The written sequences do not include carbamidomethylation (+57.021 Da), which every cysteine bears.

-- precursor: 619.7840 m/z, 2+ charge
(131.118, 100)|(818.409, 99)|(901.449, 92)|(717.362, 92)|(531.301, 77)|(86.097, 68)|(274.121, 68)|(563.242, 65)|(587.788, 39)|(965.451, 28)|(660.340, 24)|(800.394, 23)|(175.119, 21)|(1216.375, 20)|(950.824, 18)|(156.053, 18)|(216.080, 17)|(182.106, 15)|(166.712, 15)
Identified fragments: 175.12 is y1, 531.30 is y5, 660.34 is y6, 717.36 is y7, 818.41 is y8, 965.45 is y9, 563.24 is y10^2, 274.12 is b2, 800.39 is y8-18, 901.45 is y9-64, 587.79 is p-64^2, 86.10 is Imm-L/I
Potential peptides:
#1 LCM(+15.99)TGEGGNKR 99%
PTMs: oxidation on M3 | Precursor mass error: -0.7 ppm | Bonds covered: 7 of 10 | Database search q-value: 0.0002 | Organism: Mytilus edulis | Measured neutral mass: 1237.553 Da | Order taken from the database: G7-K10

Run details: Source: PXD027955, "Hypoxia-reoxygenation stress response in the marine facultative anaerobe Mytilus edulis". organism=Mytilus edulis. The sample: material: digestive gland mitochondria; extract: phosphoprotein enrichment; treatment: normoxic control. The protease used was trypsin. Instrument = Q Exactive.